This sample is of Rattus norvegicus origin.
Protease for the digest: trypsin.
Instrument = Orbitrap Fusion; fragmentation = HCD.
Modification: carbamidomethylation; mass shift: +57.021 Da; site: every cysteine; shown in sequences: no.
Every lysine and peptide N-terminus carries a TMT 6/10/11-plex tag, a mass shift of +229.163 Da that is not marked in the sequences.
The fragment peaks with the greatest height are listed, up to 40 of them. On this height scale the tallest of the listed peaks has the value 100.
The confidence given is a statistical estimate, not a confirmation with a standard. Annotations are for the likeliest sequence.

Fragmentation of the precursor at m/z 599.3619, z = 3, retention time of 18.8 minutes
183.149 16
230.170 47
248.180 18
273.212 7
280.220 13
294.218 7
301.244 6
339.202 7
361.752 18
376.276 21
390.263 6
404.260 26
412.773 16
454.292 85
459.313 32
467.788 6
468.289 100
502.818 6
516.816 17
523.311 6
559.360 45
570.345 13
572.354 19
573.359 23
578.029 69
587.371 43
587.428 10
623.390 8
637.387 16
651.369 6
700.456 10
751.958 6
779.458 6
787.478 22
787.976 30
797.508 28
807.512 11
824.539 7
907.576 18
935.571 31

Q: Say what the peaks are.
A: 376.276 [y(1)]; 523.311 [y(2)]; 651.369 [y(3)]; 587.428 [b(1)]; 294.218 [b(1)^2]; 807.512 [b(3)]; 404.260 [b(3)^2]; 935.571 [b(4)]; 468.289 [b(4)^2]; 516.816 [b(5)^2]; 573.359 [b(6)^2]; 637.387 [b(7)^2]; 459.313 [y(2)-CH4SO]; 587.371 [y(3)-CH4SO]; 700.456 [y(4)-CH4SO]; 797.508 [y(5)-CH4SO]; 907.576 [a(4)]; 578.029 [prec-CH4SO^3]; 339.202 [int. QPI]; 230.170 [cleaved tag]

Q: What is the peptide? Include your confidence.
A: KYGQPIQM(ox)K (prob. 0.99)

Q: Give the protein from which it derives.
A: Heat shock 70 kDa protein 4L (Hspa4l, F7F2F3), residues 862 to 870.